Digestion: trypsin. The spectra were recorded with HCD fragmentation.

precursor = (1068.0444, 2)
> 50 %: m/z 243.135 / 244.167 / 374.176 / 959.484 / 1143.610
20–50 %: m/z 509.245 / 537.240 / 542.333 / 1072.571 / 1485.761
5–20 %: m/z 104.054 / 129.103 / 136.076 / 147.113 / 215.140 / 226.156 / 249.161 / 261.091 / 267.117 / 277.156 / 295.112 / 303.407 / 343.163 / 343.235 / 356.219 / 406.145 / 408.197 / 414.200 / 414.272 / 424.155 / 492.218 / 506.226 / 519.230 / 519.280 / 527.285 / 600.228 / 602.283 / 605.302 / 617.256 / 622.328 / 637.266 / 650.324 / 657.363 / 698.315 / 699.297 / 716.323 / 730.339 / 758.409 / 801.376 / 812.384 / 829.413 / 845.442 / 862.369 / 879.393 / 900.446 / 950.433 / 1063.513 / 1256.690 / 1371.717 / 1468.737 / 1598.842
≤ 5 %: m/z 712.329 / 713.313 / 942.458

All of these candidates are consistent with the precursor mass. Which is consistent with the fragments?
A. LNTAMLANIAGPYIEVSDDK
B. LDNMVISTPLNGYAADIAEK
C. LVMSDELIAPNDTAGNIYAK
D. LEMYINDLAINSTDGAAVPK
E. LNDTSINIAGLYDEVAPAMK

D = LEMYINDLAINSTDGAAVPK. Matched b and y ions: 2 for A, 2 for B, 1 for C, 21 for D and 2 for E.

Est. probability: 0.99
Annotated peaks: 104.054 [M immonium] | 129.103 [y1-H2O] | 136.076 [Y immonium] | 147.113 [y1] | 215.140 [a2] | 226.156 [y2-H2O] | 243.135 [b2] | 244.167 [y2] | 249.161 [int(YI-CO)] | 261.091 [int(EM)] | 267.117 [int(MY-CO)] | 277.156 [int(YI)] | 295.112 [int(MY)] | 343.163 [int(IND)] | 343.235 [y3] | 374.176 [b3] | 406.145 [int(EMY-H2O)] | 408.197 [int(MYI)] | 414.200 [int(NDLA)] | 414.272 [y4] | 424.155 [int(EMY)] | 506.226 [int(YIND)] | 509.245 [a4] | 519.230 [b4-H2O] | 537.240 [b4] | 542.333 [y6] | 622.328 [a5] | 650.324 [b5] | 657.363 [y7] | 758.409 [y8] | 845.442 [y9] | 862.369 [b7-NH3] | 879.393 [b7] | 942.458 [y10-NH3] | 959.484 [y10] | 1063.513 [b9] | 1072.571 [y11] | 1143.610 [y12] | 1256.690 [y13] | 1371.717 [y14] | 1468.737 [y15-NH3] | 1485.761 [y15] | 1598.842 [y16]